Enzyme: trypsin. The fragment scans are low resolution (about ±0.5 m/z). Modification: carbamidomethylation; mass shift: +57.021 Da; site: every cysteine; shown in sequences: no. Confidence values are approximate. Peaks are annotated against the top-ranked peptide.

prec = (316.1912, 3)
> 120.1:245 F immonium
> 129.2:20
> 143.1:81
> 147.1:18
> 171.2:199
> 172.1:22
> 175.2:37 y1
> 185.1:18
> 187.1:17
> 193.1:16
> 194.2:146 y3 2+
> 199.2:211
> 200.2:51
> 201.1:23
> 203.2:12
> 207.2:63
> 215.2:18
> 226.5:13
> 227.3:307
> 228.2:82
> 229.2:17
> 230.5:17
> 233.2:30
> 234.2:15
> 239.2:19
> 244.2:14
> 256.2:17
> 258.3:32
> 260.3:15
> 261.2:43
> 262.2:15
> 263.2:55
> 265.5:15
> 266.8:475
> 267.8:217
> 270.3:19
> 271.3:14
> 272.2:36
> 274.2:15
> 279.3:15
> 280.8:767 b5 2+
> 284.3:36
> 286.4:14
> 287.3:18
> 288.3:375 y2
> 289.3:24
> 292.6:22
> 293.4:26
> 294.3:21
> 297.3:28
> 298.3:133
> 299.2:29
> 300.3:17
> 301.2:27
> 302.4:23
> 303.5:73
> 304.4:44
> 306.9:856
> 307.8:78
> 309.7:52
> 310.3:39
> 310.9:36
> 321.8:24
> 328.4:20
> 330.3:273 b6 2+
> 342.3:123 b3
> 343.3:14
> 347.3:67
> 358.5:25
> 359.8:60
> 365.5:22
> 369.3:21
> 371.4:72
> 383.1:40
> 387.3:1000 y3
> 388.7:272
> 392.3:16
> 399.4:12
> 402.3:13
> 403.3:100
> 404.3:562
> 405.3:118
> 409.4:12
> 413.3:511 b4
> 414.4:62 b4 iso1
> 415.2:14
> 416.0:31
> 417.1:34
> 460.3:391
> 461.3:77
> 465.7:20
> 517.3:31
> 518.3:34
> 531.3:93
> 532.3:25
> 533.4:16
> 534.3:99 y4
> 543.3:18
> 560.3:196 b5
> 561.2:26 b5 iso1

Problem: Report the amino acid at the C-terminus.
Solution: R, arginine.

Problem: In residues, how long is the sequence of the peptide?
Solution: Residues: 8.

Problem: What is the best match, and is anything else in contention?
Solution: {"RGQAFVIR": "99%"}

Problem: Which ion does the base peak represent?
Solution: That peak, m/z 387.3, is y3: the last 3 residues (VIR), charge 1+.

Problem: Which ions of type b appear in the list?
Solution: b3, b4, b5 and b6.

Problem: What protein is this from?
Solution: Transglutaminase-like domain-containing protein (A0A8W8K4D7), residues 104 to 111 (shared; other genes: 3).